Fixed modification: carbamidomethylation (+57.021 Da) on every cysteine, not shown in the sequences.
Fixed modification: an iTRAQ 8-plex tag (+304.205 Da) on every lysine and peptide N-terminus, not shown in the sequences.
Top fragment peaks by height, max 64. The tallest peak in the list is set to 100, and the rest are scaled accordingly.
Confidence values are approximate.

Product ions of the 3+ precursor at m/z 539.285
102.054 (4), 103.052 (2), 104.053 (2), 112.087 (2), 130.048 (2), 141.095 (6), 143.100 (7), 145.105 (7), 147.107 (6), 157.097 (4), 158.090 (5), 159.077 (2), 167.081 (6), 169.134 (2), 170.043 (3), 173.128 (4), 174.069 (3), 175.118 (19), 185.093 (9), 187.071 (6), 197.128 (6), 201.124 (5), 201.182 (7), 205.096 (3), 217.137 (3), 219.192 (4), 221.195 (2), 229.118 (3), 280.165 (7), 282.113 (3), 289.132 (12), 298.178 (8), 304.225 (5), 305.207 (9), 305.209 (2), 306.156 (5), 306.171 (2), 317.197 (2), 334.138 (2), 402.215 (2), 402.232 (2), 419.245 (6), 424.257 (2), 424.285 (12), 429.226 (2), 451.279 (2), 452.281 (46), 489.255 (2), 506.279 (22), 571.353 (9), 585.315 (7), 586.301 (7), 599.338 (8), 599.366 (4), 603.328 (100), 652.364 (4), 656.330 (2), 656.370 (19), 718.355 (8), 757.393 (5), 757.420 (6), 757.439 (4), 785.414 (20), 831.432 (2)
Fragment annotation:
102.054  immonium E
104.053  immonium M
112.087  immonium R-NH3
157.097  internal PS-CO
158.090  y1-NH3
159.077  internal GE-CO
167.081  internal PS-H2O
173.128  internal SL-CO
175.118  y1
185.093  internal PS
187.071  internal GE
201.124  internal SL
205.096  internal FG
229.118  internal ID
280.165  internal PSL-H2O
289.132  y2-NH3
298.178  internal PSL
306.156  y2
334.138  internal FGE
402.215  y3-NH3
419.245  y3
424.285  a1
452.281  b1
489.255  y4-NH3
506.279  y4
571.353  a2
585.315  y5-H2O
586.301  y5-NH3
599.338  b2
603.328  y5
656.370  b3
718.355  y6
757.420  a4
785.414  b4
831.432  y7
Candidate: FFGEIDPSLMR, probability 99%
Modifications: only the fixed ones | Molecular formula: C67[13C]7H114N17[15N]O20S | Calculated monoisotopic mass: 1614.8383 Da | Bond coverage: 10 of 10 | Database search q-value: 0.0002 | Neutral mass: 1614.833 Da

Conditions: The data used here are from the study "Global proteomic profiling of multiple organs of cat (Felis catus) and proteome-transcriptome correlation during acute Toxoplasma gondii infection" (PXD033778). Species sampled: Felis catus. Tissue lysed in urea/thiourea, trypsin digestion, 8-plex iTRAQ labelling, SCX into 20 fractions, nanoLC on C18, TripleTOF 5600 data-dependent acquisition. The digestion used trypsin. Measurements were performed with TripleTOF 5600 as the instrument.